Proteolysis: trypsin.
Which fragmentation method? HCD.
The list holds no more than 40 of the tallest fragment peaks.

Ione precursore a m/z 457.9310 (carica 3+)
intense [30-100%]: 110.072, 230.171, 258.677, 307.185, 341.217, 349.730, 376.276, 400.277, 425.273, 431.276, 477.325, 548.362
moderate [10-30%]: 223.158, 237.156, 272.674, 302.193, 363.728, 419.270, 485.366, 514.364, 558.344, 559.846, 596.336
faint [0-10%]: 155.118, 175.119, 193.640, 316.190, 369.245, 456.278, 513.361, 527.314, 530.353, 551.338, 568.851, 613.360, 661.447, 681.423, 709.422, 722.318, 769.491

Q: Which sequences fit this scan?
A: [TMT6plex]-RSAS[Phospho]LATK[TMT6plex]
Reliability: 99%

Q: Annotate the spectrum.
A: 376.276 y1 +K[TMT6plex], 477.325 y2 +T, 548.362 y3 +A, 661.447 y4 +L, 193.640 b1 2+ +[TMT6plex]-R, 237.156 b2 2+ +S, 272.674 b3 2+ +A, 530.353 y3-H2O, 456.278 b2-NH3, 527.314 b3-NH3, 613.360 b4-H3PO4, 307.185 b4-H3PO4 2+, 363.728 b5-H3PO4 2+, 425.273 p-H3PO4 3+, 230.171 intact tag

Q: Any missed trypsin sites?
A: Count: 1. Location: after R1.

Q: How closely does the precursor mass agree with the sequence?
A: Calculation gives m/z 457.9302, hence an error of +1.7 ppm.